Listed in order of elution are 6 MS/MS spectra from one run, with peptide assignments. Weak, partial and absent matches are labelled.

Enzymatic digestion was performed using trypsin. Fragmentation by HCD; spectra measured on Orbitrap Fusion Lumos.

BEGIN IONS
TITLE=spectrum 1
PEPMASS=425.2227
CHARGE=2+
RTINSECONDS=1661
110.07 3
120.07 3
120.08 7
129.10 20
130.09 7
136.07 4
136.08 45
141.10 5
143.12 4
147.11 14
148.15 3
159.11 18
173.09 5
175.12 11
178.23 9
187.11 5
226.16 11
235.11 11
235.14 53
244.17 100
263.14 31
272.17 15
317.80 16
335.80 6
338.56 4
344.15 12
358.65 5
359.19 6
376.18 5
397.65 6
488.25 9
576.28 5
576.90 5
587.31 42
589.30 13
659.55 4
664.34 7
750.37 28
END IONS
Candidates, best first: {"VYDIPDK": "likely", "VYDIDPK": "long shot"}
Identified fragments for the leading candidate:
  235.14 a2
  136.08 Imm-Y
  587.31 y5
  263.14 b2
  750.37 y6
  129.10 y1-18
  147.11 y1
  130.09 y1-17
  359.19 y3

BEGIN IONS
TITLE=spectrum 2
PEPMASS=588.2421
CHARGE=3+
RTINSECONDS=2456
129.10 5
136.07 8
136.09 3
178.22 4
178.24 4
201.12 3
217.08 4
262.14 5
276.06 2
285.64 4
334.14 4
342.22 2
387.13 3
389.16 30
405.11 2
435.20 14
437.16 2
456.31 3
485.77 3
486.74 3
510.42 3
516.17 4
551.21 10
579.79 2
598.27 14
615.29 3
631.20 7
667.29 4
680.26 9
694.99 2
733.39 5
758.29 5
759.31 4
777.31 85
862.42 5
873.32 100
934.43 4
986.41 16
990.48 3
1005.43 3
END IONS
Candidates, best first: {"RYDYC[+57.0215]DIPEC[+57.0215]EDK": "near certain"}
Bonds covered: 8 of 12
Identified fragments:
  873.32 b6
  777.31 y6
  389.16 y6(2+)
  986.41 b7
  435.20 b3
  598.27 b4
  551.21 y4
  680.26 y5
  136.07 Imm-Y
  631.20 internal-PEC[+57.0215]ED
  758.29 b5
  129.10 y1-18
  262.14 y2
  759.31 y6-18
  387.13 internal-PEC[+57.0215]
  1005.43 y8
  276.06 internal-C[+57.0215]D

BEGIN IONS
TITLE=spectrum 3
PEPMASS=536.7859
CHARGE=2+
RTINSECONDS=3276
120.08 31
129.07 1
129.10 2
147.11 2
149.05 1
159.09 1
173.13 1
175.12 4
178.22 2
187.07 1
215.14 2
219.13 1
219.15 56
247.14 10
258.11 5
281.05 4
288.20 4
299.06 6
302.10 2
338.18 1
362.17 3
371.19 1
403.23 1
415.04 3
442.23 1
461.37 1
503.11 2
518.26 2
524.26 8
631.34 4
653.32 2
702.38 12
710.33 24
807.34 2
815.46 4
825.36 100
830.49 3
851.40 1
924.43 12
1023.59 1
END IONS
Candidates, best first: {"AGEIAIDDIR": "very likely"}
Bonds covered: 8 of 9
Identified fragments:
  702.38 y6
  258.11 b3
  631.34 y5
  175.12 y1
  288.20 y2
  815.46 y7
  518.26 y4
  371.19 b4
  129.07 b2
  403.23 y3
  442.23 b5
Probable second peptide in the scan: FVDGEWYR, 2+, precursor 536.25. Ions: b2 247.14, y2 338.18, b3 362.17, y3 524.26, y5 710.33, y6 825.36, y7 924.43

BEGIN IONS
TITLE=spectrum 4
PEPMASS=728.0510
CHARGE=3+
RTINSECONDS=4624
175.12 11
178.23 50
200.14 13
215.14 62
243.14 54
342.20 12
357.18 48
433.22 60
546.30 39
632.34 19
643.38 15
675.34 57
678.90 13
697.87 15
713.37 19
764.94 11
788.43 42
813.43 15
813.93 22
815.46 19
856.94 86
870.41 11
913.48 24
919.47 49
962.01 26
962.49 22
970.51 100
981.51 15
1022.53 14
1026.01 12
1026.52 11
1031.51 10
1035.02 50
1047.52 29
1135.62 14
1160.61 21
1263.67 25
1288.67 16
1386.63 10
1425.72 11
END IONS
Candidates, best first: {"IENISSLHQLQMLELGSNR": "near certain"}
Bonds covered: 15 of 18
Identified fragments:
  970.51 y17(2+)
  856.94 y15(2+)
  215.14 a2
  433.22 y4
  675.34 y6
  243.14 b2
  1035.02 y18(2+)
  919.47 y8
  357.18 b3
  788.43 y7
  546.30 y5
  1047.52 y9
  962.01 y17-17(2+)
  1263.67 b11
  913.48 y16(2+)
  813.93 y14(2+)+i
  1160.61 y10
  713.37 y12(2+)
  632.34 b11(2+)
  1288.67 y11
  813.43 y14(2+)
  697.87 b12(2+)
  1022.53 b9
  1135.62 b10
  1026.01 y18-18(2+)
  1026.52 y18-17(2+)
  1425.72 y12
  175.12 y1

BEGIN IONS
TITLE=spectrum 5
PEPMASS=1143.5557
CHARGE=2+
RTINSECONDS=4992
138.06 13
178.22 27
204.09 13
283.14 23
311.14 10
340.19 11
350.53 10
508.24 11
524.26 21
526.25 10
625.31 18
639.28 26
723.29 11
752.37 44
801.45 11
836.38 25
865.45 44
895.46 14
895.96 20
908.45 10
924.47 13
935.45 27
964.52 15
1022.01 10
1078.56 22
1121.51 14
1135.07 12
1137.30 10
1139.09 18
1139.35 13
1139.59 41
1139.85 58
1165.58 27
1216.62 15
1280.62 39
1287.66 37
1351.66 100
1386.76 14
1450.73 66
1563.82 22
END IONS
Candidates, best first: {"FYEGPELVADSNVILDTTM[+15.9949]R": "near certain"}
Bonds covered: 13 of 19
Identified fragments:
  1351.66 y12
  1450.73 y13
  752.37 y6
  865.45 y7
  1280.62 y11
  1287.66 y12-64
  1165.58 y10
  935.45 b8
  639.28 y5
  836.38 b7
  283.14 a2
  1563.82 y14
  1078.56 y9
  524.26 y4
  895.96 y16(2+)+i
  964.52 y8
  1216.62 y11-64
  895.46 y16(2+)
  1121.51 b10
  801.45 y7-64
  723.29 b6
  340.19 internal-PEL
  311.14 b2

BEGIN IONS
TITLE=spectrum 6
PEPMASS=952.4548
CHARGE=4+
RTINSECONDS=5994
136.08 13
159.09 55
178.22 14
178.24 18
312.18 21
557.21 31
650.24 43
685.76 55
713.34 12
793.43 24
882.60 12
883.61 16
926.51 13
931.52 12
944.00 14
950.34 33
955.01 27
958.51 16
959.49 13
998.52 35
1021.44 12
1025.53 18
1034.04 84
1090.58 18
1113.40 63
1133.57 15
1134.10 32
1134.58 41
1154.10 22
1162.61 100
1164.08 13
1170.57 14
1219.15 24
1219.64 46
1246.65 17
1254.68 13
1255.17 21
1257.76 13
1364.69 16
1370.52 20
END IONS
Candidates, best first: {"C[+57.0215]QQEM[+15.9949]EQYWAIGSLASGINLFTNNLEGPVLDHR": "very likely"}
Bonds covered: 13 of 32
Identified fragments:
  1162.61 y22(2+)
  1034.04 y19(2+)
  1113.40 b8
  159.09 Imm-W
  998.52 y18(2+)
  950.34 b7
  1134.10 y21(2+)
  955.01 y17(2+)
  1219.15 y23(2+)
  793.43 y7
  1154.10 y22-17(2+)
  312.18 y2
  1370.52 b10
  1025.53 y19-17(2+)
  1090.58 y20(2+)
  1364.69 y12
  136.08 Imm-Y
  1254.68 y24(2+)